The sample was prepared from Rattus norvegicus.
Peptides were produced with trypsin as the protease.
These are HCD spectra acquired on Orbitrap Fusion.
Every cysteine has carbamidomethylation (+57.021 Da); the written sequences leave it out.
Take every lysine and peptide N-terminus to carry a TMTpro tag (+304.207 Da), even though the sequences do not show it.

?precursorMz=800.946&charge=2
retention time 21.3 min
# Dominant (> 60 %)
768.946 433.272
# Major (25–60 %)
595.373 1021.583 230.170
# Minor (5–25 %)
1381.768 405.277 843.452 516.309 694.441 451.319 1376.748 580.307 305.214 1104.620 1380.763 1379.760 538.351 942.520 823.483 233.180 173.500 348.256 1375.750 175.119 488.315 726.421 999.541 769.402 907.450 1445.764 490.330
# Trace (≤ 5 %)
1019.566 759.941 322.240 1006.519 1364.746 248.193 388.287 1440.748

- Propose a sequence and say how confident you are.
  * QM(+15.99)PTEVGSK (prob. 99%)

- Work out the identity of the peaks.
  - intact tag, 305.21
- a1, 405.28
- b1, 433.27
- y1, 451.32
- b2-CH4SO, 516.31
- y2, 538.35
- b2, 580.31
- y3, 595.37
- y4, 694.44
- p-CH4SO²⁺, 768.95
- y5, 823.48
- b5-CH4SO, 843.45
- b5, 907.45
- b6-CH4SO, 942.52
- b7-CH4SO, 999.54
- b6, 1006.52
- y7, 1021.58
- y8-CH4SO, 1104.62

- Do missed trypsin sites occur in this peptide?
  There are none.

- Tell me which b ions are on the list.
  b1, b2, b5 and b6.

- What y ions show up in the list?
  y1, y2, y3, y4, y5 and y7.

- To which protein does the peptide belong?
  FUN14 domain-containing protein 2 (Fundc2, A0ABK0L7N0), residues 210 to 218; the same sequence is also encoded elsewhere (other genes: 1).